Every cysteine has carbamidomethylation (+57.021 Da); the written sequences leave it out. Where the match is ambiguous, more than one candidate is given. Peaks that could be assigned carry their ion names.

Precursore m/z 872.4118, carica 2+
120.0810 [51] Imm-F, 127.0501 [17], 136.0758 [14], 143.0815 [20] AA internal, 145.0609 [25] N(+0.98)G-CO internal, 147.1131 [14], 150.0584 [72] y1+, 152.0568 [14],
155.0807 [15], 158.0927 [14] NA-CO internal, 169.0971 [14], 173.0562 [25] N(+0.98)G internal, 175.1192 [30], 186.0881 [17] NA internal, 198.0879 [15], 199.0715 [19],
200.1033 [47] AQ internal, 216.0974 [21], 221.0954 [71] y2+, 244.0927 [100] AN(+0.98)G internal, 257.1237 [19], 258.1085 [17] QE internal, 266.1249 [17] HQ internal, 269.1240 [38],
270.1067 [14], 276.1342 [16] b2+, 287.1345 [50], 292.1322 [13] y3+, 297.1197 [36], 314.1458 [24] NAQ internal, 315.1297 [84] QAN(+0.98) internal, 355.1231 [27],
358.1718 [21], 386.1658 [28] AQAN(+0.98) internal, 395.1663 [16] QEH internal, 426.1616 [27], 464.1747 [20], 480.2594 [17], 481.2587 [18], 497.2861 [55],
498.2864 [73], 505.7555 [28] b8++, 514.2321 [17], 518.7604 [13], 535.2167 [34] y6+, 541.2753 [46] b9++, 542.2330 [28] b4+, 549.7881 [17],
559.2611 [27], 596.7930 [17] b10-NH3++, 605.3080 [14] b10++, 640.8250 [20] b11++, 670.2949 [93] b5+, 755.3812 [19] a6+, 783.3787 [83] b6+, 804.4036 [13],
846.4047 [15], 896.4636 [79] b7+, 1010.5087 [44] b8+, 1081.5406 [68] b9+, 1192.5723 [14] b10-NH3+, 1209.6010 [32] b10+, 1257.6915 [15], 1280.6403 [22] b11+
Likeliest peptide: FQEHQLLNAQAN(+0.98)GAAM, probability 0.95
Modifications: deamidation on N12
Precursor error: +2.5 ppm
Intensity explained: 65%
Protein match: Isoform b of Mitochondrial import inner membrane translocase subunit Tim9 (tin-9.1, Q17754-2)
Location: 63-78
Species: Caenorhabditis elegans
Neutral mass: 1742.809 Da

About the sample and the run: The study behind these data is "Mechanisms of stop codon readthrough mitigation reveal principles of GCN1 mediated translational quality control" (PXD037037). The study's record names Caenorhabditis elegans and Homo sapiens. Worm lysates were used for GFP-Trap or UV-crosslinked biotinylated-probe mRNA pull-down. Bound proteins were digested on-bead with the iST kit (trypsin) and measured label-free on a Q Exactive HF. Digestion protease: trypsin. MS instrument: Q Exactive HF | fragmentation: HCD.